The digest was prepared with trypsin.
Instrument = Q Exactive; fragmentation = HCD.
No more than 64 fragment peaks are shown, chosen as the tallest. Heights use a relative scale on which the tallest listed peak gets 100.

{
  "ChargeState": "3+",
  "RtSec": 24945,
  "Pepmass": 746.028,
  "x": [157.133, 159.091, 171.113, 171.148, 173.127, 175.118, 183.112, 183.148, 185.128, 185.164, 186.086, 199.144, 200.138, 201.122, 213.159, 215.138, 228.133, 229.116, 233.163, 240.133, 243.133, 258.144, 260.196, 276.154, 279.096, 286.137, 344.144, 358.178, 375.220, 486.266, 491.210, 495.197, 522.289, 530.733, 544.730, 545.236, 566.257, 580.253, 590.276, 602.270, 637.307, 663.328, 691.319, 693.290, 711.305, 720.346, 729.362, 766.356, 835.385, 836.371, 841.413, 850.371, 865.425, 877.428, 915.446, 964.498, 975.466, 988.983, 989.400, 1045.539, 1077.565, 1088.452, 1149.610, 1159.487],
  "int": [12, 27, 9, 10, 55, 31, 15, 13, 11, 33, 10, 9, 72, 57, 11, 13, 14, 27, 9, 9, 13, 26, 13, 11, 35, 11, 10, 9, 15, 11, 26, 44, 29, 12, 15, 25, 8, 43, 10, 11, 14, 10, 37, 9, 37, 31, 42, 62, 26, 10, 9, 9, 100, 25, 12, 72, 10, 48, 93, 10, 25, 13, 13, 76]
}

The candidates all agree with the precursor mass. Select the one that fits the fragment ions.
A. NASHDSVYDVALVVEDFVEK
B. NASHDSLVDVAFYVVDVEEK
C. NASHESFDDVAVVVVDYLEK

A, namely NASHDSVYDVALVVEDFVEK.

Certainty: almost certain
Peak identities: 865.425 y(7); 989.400 b(9); 1159.487 b(11); 964.498 y(8); 766.356 y(6); 201.122 int(VE-CO); 495.197 b(9)++; 580.253 b(11)++; 711.305 b(7); 279.096 int(YD); 185.164 int(LV-CO); 522.289 y(4); 229.116 int(VE); 491.210 int(VEDF); 258.144 y(2)-H2O; 1077.565 y(9); 544.730 b(10)++; 375.220 y(3); 637.307 y(5); 1088.452 b(10); 157.133 int(AL-CO); 185.128 int(AL); 276.154 y(2); 213.159 int(LV); 286.137 int(DVA); 171.148 int(VV-CO); 344.144 int(VED); 186.086 b(2); 693.290 b(7)-H2O; 171.113 int(VA); 199.144 int(VV)